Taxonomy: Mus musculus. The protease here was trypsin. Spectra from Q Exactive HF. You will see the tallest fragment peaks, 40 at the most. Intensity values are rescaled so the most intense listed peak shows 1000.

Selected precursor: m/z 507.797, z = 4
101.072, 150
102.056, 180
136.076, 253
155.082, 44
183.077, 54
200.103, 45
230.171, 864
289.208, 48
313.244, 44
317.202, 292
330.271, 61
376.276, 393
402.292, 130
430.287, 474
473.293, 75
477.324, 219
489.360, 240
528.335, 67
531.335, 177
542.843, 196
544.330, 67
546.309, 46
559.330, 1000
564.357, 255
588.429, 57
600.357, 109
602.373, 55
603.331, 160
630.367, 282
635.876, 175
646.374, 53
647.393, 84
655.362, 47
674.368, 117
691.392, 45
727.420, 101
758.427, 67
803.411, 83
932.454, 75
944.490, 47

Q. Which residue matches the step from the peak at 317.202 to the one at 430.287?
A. Measured gap 113.085 versus residue mass 113.084: a match to leucine or isoleucine (L/I).

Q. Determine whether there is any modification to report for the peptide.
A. Yes, the peptide has a TMT 6/10/11-plex tag on the N-terminus, a TMT 6/10/11-plex tag on K8 and a TMT 6/10/11-plex tag on K12.

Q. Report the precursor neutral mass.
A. The value is 2027.159 Da, the product of (m/z − 1.00728) and 4.

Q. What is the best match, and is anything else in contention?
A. [+229.1629]-SLEAQADK[+229.1629]YSTK[+229.1629] [0.99]

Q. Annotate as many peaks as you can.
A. y1 at 376.276, y2 at 477.324, y3 at 564.357, y4 at 727.420, y5++ at 542.843, y6++ at 600.357, y7++ at 635.876, b1 at 317.202, b2 at 430.287, b3 at 559.330, b4 at 630.367, b5 at 758.427, b7 at 944.490, y8-NH3++ at 691.392, a1 at 289.208, a2 at 402.292, a3 at 531.335, a4 at 602.373, int(AQ) at 200.103, int(DK[+229.1629]) at 473.293, int(ADK[+229.1629]) at 544.330, imm(Q) at 101.072, imm(E) at 102.056, imm(Y) at 136.076, whole tag at 230.171
Likely co-fragmented peptide: [+229.1629]-STQGAEEVLK[+229.1629], 3+, precursor 507.30. Ions: y2 at 489.360, b3 at 546.309, y3 at 588.429, b4 at 603.331, b5 at 674.368, b6 at 803.411, b7 at 932.454